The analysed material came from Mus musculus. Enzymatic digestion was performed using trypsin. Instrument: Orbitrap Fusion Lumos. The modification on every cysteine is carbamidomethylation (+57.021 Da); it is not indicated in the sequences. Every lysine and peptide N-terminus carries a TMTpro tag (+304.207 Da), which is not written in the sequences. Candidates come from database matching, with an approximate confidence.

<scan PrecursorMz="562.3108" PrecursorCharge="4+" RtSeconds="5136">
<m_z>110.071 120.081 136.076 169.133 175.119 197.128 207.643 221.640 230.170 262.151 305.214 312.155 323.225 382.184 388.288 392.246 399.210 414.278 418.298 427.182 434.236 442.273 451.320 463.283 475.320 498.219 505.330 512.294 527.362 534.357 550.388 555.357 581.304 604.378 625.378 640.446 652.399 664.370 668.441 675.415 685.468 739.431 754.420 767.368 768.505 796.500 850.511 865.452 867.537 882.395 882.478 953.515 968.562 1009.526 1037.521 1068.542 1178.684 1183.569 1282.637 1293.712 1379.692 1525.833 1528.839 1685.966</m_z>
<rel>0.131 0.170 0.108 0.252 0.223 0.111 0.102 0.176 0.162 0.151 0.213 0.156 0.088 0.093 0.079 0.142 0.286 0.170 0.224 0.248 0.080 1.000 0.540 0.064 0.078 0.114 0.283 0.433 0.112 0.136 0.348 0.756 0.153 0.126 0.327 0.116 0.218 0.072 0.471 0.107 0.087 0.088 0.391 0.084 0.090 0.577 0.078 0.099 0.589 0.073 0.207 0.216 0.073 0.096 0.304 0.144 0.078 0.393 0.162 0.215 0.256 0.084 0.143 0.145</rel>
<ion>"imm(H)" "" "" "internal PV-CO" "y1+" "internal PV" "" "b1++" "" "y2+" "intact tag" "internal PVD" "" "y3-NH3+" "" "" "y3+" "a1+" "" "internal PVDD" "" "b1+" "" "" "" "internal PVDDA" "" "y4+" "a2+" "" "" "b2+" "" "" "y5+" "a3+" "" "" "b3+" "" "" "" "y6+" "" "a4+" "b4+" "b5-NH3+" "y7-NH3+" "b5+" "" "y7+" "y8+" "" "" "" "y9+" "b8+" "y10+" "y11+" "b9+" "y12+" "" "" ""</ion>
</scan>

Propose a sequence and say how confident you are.
HLLQAPVDDAQEILHSR [firm]